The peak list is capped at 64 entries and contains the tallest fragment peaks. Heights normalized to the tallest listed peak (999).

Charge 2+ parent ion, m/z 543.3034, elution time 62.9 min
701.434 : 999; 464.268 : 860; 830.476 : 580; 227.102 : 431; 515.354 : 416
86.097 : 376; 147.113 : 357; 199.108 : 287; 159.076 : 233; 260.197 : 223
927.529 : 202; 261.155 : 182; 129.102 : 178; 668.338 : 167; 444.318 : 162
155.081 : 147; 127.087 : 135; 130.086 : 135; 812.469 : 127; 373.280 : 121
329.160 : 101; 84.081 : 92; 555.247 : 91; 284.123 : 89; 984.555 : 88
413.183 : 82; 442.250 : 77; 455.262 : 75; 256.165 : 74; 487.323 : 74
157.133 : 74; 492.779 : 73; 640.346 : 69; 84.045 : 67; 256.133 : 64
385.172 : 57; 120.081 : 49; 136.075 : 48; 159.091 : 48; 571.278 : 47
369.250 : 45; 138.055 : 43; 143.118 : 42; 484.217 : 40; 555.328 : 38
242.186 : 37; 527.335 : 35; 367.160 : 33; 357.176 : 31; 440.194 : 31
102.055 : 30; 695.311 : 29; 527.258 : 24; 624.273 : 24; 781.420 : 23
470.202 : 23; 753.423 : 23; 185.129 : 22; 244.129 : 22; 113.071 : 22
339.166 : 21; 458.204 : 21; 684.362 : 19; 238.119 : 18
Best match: TGPEWAALLK
Match confidence: 0.99
Other possibilities: nothing close
Modified residues: none | Formula: C51H80N12O14 | Precursor mass error: +0.5 ppm | Matched intensity: 88% | Cleavages seen: 9 of 9 | Species: Sordaria macrospora | Measured neutral mass: 1084.592 Da
Peak assignments: 84.045 imm(E-18), 84.081 imm(K-17), 86.097 imm(L/I), 102.055 imm(E), 127.087 int(GP-28), 129.102 y(1)-18, 130.086 y(1)-17, 147.113 y(1), 155.081 int(GP), 157.133 int(AL-28), 159.076 b(2), 159.091 imm(W), 185.129 int(AL), 199.108 int(PE-28), 227.102 int(PE), 238.119 b(3)-18, 242.186 y(2)-18, 256.165 int(AAL), 260.197 y(2), 284.123 int(GPE), 329.160 int(WAA), 357.176 a(4), 367.160 b(4)-18, 369.250 int(AALL), 373.280 y(3), 385.172 b(4), 413.183 int(PEW), 444.318 y(4), 455.262 y(8)-18^2, 458.204 int(EWAA), 464.268 y(8)^2, 470.202 int(GPEW), 484.217 int(PEWA), 492.779 y(9)^2, 515.354 y(5), 624.273 b(6)-18, 668.338 int(PEWAAL), 695.311 b(7)-18, 701.434 y(6), 812.469 y(7)-18, 830.476 y(7), 927.529 y(8), 984.555 y(9)

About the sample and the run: Sample organism: Sordaria macrospora. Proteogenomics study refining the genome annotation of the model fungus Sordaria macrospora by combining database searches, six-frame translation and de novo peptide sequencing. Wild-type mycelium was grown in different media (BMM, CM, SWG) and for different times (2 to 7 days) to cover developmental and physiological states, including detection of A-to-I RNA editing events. Sample conditions: strain: R19027 (wild type); genotype: wild type; genome: PRJNA391581; material: mycelium; time: 7 days; medium: BMM liquid medium; method: trypsin digestion, pH 8. Enzyme: trypsin.